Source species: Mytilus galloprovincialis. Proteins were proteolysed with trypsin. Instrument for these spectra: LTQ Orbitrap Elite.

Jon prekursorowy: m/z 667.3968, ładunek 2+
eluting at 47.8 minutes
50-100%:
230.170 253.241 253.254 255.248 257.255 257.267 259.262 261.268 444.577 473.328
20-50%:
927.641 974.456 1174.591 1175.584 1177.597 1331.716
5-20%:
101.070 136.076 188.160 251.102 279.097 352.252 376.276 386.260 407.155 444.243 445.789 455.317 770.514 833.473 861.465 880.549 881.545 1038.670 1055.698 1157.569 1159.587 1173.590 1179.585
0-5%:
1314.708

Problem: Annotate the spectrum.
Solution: 376.276: y(1); 473.328: y(2); 927.641: y(4); 1055.698: y(5); 279.097: b(2); 407.155: b(3); 861.465: b(5); 455.317: y(2)-18; 1038.670: y(5)-17; 251.102: a(2); 833.473: a(5); 101.070: imm(Q); 136.076: imm(Y); 230.170: tag ion

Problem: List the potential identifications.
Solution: YDQPK(tmt)PK(tmt)
Conf.: 95%

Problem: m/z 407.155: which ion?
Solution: m/z 407.155 represents b(3), namely the first 3 residues (YDQ), charge 1+.

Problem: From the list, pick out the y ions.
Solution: y1, y2, y4 and y5.

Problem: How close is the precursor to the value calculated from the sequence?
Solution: Referenced to the computed m/z of 667.3976, the error is -1.3 ppm.

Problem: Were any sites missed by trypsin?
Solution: No site was missed.